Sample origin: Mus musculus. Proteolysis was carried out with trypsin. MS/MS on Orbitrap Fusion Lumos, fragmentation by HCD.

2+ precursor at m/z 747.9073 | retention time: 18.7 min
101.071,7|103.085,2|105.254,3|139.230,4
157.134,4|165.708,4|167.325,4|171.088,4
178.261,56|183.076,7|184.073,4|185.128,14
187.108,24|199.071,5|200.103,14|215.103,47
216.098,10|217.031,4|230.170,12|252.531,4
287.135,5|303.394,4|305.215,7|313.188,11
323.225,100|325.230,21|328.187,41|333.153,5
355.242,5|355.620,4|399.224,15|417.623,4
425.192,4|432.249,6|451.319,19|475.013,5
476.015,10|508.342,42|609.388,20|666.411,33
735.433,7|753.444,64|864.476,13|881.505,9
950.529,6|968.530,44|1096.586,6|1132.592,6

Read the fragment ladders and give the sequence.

The precursor m/z of 747.9073 at charge 2+ translates to a neutral mass of 1493.800 Da.

From the C-terminus, the y series, with water plus one proton (19.018) as its origin:
y1 451.319: +432.301 = K(+304.21)
y2 508.342: +57.023 = G
y3 609.388: +101.046 = T
y4 666.411: +57.023 = G
y5 753.444: +87.033 = S
y6 881.505: +128.061 = Q
y7 968.530: +87.025 = S
y8 1096.586: +128.056 = Q
What is left from the last y ion to MH+: 398.22 = a stretch of undetermined residues

The b series is read from the N-terminus and starts from a proton (1.007):
b2 215.103: +214.096 = a mass that would fit D + V
b3 328.187: +113.084 = L/I
b4 399.224: +71.037 = A

Combined: [gap 214.096]LAQSQSGTGK[TMTpro]. These steps give only the mass of each gap. L stands for leucine or isoleucine, which have the same mass.

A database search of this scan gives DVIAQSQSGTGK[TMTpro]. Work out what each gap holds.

214.096: DV, 214.095 by calculation
The peptide's calculated mass is 1493.801 Da.

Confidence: very high
Fragment annotation:
ion	m/z
y1 +K[TMTpro]	451.319
y2 +G	508.342
y3 +T	609.388
y4 +G	666.411
y5 +S	753.444
y6 +Q	881.505
y7 +S	968.530
y8 +Q	1096.586
b2 +DV	215.103
b3 +I	328.187
b4 +A	399.224
y5-H2O	735.433
y6-NH3	864.476
y6-H2O 2+	432.249
y7-H2O	950.529
a2	187.108
internal IA-CO	157.134
internal IA	185.128
internal AQ	200.103
internal QS	216.098
internal AQS	287.135
internal IAQ	313.188
Imm-Q	101.071
intact tag	305.215